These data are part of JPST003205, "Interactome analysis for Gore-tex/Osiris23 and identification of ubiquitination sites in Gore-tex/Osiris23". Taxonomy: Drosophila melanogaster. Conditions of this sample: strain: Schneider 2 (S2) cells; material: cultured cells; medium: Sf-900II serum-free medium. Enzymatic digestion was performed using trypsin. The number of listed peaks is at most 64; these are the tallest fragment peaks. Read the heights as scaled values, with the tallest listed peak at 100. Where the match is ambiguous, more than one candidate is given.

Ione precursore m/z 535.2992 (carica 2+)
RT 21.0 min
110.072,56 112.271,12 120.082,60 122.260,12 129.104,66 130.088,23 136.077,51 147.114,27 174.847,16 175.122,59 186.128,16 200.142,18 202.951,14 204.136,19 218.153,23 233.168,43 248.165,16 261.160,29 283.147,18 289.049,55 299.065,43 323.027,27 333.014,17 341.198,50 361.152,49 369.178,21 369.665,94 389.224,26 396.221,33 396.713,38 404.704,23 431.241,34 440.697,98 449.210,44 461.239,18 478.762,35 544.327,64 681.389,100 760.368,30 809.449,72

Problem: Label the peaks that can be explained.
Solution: 175.122: y1+, 431.241: y3+, 544.327: y4+, 681.389: y5+, 341.198: y5++, 809.449: y6+, 478.762: y7++, 261.160: b2+, 389.224: b3+, 396.713: y6-NH3++, 233.168: a2+, 110.072: Imm-H, 120.082: Imm-F

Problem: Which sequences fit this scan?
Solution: LFQHLQQR
Confidence: secure, 99%

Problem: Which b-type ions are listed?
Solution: b2 and b3.

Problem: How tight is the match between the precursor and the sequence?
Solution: Theory gives m/z 535.2987; the error is then +0.9 ppm.

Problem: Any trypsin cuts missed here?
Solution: Missed sites: 0.

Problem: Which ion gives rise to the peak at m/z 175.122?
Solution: Ion: y1+. m/z: 175.122. Corresponds to the last residue (R), charge 1+.